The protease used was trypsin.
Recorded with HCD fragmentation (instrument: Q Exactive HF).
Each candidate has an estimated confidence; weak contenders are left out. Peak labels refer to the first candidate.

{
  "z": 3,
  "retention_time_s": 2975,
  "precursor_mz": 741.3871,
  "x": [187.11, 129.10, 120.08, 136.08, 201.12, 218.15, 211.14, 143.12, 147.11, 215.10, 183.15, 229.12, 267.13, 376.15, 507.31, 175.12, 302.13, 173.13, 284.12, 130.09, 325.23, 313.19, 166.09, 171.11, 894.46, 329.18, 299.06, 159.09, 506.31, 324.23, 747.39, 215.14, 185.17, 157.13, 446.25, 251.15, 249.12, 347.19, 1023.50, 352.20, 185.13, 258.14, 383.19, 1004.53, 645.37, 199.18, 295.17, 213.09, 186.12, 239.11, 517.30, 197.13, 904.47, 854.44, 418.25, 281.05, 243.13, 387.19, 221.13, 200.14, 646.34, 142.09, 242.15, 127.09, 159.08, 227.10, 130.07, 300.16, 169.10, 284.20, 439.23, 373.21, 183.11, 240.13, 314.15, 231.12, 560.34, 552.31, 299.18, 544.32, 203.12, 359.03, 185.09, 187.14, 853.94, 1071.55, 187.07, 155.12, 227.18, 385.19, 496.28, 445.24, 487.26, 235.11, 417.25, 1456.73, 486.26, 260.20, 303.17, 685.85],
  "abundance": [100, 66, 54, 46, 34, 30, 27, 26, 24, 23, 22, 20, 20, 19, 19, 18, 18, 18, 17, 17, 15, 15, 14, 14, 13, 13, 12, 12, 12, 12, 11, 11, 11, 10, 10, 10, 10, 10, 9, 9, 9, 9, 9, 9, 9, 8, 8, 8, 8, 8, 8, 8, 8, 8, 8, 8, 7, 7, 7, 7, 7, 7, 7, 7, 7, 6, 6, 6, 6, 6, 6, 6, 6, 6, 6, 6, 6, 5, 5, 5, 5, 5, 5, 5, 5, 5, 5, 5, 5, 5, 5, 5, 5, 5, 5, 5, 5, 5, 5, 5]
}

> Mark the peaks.
- y1, 147.11
- y2, 218.15
- y3, 347.19
- y5, 517.30
- y6, 646.34
- y7, 747.39
- y8, 894.46
- y9, 1023.50
- y13, 1456.73
- y15²⁺, 853.94
- y16²⁺, 904.47
- y18²⁺, 1004.53
- b2, 215.10
- b3, 302.13
- b10, 1071.55
- y1-H2O, 129.10
- y1-NH3, 130.09
- y2-H2O, 200.14
- y2-NH3, 201.12
- y3-H2O, 329.18
- b3-H2O, 284.12
- a2, 187.11
- int EAV, 300.16
- int LTH, 352.20
- int SLTH, 439.23
- imm. F, 120.08
- y15²⁺ M+1, 854.44

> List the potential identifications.
DVSLTHLTFGKEFTEAVEAK (very likely, 90%)